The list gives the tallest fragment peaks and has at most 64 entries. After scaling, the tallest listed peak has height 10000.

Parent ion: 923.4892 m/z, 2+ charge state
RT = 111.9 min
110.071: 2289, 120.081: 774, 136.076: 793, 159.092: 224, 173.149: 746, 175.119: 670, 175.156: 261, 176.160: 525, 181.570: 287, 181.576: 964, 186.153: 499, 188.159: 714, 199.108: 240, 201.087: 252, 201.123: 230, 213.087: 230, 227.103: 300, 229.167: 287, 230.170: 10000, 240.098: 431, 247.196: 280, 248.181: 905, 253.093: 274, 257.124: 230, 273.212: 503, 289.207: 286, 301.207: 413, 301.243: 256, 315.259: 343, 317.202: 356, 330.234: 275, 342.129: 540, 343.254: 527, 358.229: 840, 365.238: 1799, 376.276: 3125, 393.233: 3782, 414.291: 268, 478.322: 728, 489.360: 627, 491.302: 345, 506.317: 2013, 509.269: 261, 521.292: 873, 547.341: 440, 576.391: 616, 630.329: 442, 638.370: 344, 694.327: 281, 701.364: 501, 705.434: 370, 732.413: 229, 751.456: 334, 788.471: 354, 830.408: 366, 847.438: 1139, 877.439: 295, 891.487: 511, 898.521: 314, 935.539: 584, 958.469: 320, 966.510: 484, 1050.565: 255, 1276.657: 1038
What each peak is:
ion	m/z
y1 +K[+229.1629]	376.28
y2 +L	489.36
y3 +S	576.39
y4 +E	705.43
b1 +[+229.1629]-Y	393.23
b2 +L	506.32
b4 +PE	732.41
b5 +D	847.44
y5-CH4SO	788.47
y6-CH4SO	935.54
y7-CH4SO	1050.57
y9-CH4SO	1276.66
a1	365.24
a2	478.32
parent-CH4SO++	891.49
internal PED	342.13
immonium F	120.08
immonium Y	136.08
whole tag	230.17
Best match: [+229.1629]-YLPEDFM[+15.9949]ESLK[+229.1629], 0.99
Mods: a TMT 6/10/11-plex tag on the N-terminus, oxidation on M7 and a TMT 6/10/11-plex tag on K11; Calculated monoisotopic mass: 1844.9636 Da; Precursor error: +0.1 ppm; Cleavages seen: 8 of 10; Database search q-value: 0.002; Protein match: Protein-tyrosine kinase 2-beta (Ptk2b, Q9QVP9); Residues: 135-145; Taxon: Mus musculus; Order taken from the database: P3-E4, F6-M7

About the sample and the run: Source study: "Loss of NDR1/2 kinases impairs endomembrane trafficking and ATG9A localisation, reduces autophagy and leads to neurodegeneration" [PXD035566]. Taxon: Mus musculus. Experimental condition: strain: C57BL/6J background; material: hippocampus; time: postnatal day 20; extract: total proteome (phospho-enrichment flow-through), high-pH reversed-phase fraction; tmt mix: 5 control and 5 Ndr1/2 double knockout hippocampi; fraction: high-pH fraction 4. Proteins were digested with trypsin. Setup: Orbitrap Eclipse, HCD.